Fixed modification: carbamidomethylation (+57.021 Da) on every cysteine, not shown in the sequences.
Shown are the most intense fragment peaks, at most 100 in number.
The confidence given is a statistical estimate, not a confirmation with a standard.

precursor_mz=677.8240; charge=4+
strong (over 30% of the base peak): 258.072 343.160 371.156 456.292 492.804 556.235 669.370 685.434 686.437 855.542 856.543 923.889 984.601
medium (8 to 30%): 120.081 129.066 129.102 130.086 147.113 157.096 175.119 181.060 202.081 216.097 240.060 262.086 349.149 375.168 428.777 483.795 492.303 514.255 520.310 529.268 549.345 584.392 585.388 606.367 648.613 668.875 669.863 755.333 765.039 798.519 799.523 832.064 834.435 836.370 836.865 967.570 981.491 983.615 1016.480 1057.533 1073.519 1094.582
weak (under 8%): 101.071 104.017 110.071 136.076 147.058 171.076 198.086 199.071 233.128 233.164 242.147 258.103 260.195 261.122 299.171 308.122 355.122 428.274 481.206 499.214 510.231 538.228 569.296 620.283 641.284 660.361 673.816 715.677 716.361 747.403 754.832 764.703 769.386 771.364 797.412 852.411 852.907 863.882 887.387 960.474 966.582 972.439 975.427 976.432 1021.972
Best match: TNSNFIAQEHKEDHPYNYPYLK - 0.90
Chemical formula: C123H174N32O38
Monoisotopic mass: 2707.2667 Da
Mass error: +0.1 ppm
Intensity explained: 14%
Backbone bonds with an ion: 11 of 21
Protein's organism: Mus musculus
Neutral mass: 2707.267 Da
Stretches of unproven order: T1-N2, S3-N4, A7-E9, H10-H14, N17-Y18, P19-Y20
Interpreted peaks: 101.07 is imm(Q), 110.07 is imm(H), 120.08 is imm(F), 129.10 is y1-18, 130.09 is y1-17, 136.08 is imm(Y), 147.11 is y1, 198.09 is b2-18, 199.07 is b2-17, 216.10 is b2, 260.20 is y2, 520.31 is y4, 529.27 is y8(2+), 715.68 is y17(3+), 764.70 is y18(3+), 765.04 is y18(3+) M+1, 797.41 is y6, 852.41 is y13(2+), 852.91 is y13(2+) M+1, 960.47 is y7, 972.44 is y15-17(2+), 1016.48 is y16(2+), 1057.53 is y8

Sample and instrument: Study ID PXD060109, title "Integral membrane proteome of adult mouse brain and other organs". The sample is from Mus musculus. Conditions of this sample: genotype: wild type; material: intestine; extract: integral membrane fraction (carbonate-extracted); time: adult. Cleaved with trypsin.